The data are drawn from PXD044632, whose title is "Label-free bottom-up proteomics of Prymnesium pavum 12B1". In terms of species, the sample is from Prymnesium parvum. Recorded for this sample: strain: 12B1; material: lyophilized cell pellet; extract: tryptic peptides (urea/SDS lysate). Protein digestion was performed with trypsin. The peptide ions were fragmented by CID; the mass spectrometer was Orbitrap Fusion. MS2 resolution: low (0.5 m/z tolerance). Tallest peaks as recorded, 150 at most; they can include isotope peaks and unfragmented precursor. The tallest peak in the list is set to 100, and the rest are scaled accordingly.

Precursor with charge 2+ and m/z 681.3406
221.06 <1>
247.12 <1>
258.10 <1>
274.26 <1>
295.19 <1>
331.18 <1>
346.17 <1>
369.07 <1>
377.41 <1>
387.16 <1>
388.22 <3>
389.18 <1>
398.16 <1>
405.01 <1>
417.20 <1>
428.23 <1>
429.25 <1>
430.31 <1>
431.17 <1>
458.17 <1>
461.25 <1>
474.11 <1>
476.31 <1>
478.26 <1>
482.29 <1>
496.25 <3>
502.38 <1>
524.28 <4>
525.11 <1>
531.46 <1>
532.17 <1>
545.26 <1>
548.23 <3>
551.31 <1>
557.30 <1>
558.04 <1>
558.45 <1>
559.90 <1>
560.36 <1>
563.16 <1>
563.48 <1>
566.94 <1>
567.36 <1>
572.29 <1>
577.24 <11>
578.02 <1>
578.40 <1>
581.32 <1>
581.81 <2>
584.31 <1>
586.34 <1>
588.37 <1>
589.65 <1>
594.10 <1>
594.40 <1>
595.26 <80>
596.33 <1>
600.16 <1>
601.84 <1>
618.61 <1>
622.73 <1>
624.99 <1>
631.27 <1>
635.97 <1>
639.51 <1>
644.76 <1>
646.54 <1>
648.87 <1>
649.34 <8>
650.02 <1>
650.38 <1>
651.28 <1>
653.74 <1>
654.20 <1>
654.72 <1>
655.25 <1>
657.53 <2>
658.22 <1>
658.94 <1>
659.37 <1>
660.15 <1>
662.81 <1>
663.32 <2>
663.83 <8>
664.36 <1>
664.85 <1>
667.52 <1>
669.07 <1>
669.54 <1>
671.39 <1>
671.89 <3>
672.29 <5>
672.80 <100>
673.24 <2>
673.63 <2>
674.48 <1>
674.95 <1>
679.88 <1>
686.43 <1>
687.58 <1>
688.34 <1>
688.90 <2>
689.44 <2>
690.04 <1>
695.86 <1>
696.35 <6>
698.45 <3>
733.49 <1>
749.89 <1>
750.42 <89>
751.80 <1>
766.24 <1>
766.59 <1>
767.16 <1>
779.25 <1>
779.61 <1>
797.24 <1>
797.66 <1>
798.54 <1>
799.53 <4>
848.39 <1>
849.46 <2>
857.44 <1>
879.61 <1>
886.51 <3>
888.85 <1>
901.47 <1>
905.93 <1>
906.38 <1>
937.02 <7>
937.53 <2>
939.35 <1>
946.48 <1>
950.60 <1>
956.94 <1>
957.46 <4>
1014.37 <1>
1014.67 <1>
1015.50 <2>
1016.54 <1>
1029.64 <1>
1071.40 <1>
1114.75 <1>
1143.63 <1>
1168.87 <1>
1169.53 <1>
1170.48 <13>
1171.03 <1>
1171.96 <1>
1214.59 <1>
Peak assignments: 799.53 -> y8, 886.51 -> y9, 957.46 -> y10, 388.22 -> b4-NH3, 1170.48 -> b13-NH3, 672.80 -> prec-H2O(2+), 389.18 -> b4-NH3 M+1
Best match: AEGFASPAAVQSAR
Conf.: 0.90
Elemental formula: C58H92N18O20 | Calculated mass: 1360.6735 Da | Mass error: -5.0 ppm | Bonds covered: 3 of 13 | From protein: Eukaryotic translation initiation factor 5B (AB1Y20_020931, A0AB34JIY8) | Organism: Prymnesium parvum | Order taken from the database: A1-F4, P7-R14